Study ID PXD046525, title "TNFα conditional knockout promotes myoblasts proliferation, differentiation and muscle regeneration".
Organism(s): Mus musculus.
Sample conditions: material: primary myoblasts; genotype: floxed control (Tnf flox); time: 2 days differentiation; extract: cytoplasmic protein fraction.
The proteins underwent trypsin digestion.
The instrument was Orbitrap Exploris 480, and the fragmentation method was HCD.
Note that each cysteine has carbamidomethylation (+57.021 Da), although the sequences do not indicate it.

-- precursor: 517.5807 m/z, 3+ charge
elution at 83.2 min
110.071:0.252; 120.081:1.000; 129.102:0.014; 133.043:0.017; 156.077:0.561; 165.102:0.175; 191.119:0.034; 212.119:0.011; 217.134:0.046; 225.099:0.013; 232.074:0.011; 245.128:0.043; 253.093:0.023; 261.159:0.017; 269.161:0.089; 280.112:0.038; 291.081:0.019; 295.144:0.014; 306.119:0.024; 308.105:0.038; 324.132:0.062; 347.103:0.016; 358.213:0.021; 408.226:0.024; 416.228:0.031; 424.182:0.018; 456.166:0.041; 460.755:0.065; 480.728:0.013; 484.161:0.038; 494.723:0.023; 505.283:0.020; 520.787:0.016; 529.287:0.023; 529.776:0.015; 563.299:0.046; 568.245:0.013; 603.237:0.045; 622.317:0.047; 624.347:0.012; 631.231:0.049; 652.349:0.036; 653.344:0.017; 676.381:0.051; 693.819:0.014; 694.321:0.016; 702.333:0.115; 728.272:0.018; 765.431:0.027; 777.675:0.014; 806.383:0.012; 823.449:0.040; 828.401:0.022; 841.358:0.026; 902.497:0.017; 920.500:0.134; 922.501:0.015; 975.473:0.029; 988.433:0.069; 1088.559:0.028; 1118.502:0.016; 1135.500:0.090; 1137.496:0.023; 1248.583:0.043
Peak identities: 110.071 = imm(H) | 120.081 = imm(F) | 133.043 = imm(C(cam)) | 156.077 = y1 | 217.134 = int PF-CO | 225.099 = int DH-CO | 232.074 = int CA | 245.128 = int PF | 253.093 = int DH | 261.159 = int FL | 269.161 = y2 | 280.112 = a2 | 295.144 = int FF | 308.105 = b2 | 324.132 = int ADH | 347.103 = int CAD | 358.213 = int PFL | 408.226 = int FLF | 416.228 = y3 | 460.755 = y7²⁺ | 484.161 = int CADH | 494.723 = b8²⁺ | 505.283 = int PFLF | 529.287 = y8²⁺ | 563.299 = y4 | 603.237 = a5 | 622.317 = y10²⁺ | 631.231 = b5 | 652.349 = int PFLFF | 676.381 = y5 | 702.333 = y11²⁺ | 728.272 = b6 | 765.431 = int PFLFFI | 823.449 = y6 | 920.500 = y7 | 988.433 = b8 | 1135.500 = b9
ID: FCADHPFLFFIH
Est. probability: 0.99
Elemental formula: C77H99N17O16S
Monoisotopic mass: 1549.7176 Da
Error: +1.7 ppm
Matched intensity: 82%
Neutral mass: 1549.720 Da
Order not shown by the fragments: A3-D4